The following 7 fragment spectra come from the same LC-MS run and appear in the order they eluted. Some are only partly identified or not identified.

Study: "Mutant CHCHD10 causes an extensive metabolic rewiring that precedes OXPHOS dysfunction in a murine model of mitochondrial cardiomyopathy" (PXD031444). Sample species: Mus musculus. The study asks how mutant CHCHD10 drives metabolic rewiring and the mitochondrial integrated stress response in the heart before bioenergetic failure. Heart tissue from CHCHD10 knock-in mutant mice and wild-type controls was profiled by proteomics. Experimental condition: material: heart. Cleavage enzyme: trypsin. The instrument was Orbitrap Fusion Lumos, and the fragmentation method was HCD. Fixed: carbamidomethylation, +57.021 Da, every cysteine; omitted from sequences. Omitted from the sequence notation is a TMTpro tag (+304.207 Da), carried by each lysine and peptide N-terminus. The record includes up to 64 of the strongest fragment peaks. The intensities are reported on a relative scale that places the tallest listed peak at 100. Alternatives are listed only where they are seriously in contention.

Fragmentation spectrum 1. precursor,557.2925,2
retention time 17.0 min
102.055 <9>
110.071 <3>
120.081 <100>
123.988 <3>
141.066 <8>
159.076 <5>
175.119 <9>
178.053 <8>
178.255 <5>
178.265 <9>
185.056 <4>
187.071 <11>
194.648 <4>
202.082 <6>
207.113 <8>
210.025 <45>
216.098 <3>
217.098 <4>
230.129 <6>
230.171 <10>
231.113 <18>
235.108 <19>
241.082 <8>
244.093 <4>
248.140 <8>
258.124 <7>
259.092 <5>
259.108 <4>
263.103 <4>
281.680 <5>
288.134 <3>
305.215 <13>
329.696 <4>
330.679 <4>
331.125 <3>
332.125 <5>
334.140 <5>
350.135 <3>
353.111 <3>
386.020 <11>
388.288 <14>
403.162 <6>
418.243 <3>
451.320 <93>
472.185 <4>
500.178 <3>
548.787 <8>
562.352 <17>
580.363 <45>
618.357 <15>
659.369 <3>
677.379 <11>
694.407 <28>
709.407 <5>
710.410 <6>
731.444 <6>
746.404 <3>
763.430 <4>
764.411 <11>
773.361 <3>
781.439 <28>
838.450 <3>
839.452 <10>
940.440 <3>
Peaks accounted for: none made
Leading candidate: none found

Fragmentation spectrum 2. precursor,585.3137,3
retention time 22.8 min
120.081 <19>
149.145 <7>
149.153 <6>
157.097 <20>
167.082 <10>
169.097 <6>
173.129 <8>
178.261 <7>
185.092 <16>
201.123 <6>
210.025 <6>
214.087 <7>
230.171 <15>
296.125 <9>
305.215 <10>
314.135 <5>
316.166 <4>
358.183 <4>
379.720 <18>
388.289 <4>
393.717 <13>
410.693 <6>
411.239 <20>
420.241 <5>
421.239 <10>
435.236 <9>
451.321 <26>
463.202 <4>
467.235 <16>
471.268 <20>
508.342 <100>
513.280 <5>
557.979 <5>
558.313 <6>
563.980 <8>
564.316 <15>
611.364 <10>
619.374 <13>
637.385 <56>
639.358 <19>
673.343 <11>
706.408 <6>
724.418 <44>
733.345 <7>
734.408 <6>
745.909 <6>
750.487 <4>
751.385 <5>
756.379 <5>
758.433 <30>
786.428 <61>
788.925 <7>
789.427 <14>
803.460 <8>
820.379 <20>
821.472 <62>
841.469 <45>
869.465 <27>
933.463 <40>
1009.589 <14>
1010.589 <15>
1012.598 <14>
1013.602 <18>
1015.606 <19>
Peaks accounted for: none made
Leading candidate: no peptide assigned

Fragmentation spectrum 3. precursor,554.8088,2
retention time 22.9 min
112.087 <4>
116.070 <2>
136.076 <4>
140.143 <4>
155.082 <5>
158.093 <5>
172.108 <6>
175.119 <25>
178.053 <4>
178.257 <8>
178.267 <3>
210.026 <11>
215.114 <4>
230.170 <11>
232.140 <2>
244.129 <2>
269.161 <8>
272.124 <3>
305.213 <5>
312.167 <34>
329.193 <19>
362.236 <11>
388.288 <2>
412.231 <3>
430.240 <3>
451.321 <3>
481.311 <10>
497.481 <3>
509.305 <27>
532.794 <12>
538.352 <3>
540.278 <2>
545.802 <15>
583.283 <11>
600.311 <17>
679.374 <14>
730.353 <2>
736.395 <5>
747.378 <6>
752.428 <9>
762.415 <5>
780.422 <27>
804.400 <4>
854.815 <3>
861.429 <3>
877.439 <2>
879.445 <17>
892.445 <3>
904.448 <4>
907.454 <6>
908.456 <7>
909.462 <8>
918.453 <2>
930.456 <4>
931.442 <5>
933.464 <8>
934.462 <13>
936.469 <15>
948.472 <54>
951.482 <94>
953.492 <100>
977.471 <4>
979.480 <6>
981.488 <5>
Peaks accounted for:
175.119 → y1
232.140 → y2
329.193 → y3
362.236 → b1
509.305 → b2
158.093 → y1-NH3
215.114 → y2-NH3
312.167 → y3-NH3
762.415 → b4-H2O
430.240 → b5-H2O++
481.311 → a2
545.802 → precursor-H2O++
112.087 → imm R-NH3
305.213 → whole tag
Leading candidate: GFRDPGR, probability 60%

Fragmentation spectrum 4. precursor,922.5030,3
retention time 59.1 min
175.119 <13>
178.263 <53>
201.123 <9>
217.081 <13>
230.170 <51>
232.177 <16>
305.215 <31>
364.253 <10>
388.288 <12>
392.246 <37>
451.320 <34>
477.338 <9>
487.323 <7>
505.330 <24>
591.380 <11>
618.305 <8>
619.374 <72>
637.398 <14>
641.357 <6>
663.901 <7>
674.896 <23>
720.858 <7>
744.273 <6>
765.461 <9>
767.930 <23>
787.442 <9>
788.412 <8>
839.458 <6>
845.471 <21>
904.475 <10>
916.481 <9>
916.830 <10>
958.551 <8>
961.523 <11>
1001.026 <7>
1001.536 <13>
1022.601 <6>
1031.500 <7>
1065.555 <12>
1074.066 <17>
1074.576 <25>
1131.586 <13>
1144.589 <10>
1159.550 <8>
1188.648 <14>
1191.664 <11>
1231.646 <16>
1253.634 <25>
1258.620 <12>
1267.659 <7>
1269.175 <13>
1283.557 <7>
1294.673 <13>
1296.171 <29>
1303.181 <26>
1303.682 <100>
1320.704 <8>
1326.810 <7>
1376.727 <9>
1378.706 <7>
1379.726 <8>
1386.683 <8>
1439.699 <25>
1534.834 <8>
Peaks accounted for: none made
Leading candidate: no reliable match

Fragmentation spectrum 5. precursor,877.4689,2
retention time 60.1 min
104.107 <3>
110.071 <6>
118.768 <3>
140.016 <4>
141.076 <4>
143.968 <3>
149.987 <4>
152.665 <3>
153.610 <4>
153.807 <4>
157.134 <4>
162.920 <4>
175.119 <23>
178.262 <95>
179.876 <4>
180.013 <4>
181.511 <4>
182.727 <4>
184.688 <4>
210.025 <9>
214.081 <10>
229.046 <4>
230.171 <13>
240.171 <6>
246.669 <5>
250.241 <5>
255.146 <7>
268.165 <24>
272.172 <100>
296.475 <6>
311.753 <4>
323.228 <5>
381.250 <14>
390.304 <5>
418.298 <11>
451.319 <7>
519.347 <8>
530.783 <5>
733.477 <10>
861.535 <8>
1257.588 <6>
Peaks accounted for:
175.119 → y1
272.172 → y2
418.298 → b1
519.347 → b2
733.477 → b4
861.535 → b5
255.146 → y2-NH3
390.304 → a1
Leading candidate: LTTLQVYDEDPR, probability 85%
Mass error: +0.8 ppm

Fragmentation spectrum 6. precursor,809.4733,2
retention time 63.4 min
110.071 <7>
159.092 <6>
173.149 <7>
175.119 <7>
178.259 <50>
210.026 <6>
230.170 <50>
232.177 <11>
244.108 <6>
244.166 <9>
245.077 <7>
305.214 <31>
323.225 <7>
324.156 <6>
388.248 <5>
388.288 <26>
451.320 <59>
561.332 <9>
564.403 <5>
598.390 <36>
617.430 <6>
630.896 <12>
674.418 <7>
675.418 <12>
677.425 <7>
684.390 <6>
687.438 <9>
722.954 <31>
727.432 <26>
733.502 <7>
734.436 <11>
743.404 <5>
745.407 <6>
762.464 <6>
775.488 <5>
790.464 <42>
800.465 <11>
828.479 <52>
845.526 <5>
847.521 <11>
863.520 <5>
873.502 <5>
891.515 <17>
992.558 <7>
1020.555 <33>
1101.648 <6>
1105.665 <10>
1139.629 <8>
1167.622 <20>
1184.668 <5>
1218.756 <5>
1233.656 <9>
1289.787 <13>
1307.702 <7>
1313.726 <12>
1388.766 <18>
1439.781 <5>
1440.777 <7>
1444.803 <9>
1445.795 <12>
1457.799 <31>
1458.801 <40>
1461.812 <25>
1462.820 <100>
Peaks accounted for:
451.320 → y1
598.390 → y2
727.432 → y3
828.479 → y4
790.464 → b3
891.515 → b4
1020.555 → b5
1167.622 → b6
873.502 → b4-H2O
762.464 → a3
992.558 → a5
1139.629 → a6
800.465 → precursor-H2O++
159.092 → imm W
305.214 → whole tag
Leading candidate: WWLTEFK, probability 40%

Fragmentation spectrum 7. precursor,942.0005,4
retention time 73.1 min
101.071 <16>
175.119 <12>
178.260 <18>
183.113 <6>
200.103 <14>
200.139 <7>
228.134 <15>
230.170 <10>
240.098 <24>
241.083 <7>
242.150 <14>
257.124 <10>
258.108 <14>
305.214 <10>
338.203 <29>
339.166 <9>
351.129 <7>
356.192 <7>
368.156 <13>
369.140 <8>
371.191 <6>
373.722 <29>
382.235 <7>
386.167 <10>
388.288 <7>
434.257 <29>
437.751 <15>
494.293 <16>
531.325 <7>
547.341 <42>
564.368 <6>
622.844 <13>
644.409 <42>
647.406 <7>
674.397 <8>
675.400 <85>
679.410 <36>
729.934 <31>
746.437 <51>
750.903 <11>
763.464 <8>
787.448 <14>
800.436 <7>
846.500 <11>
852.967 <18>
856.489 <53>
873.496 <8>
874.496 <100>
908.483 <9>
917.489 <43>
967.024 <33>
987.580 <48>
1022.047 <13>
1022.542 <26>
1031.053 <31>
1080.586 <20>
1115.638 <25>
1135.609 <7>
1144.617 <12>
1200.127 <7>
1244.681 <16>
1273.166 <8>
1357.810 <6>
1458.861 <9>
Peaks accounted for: none made
Leading candidate: none found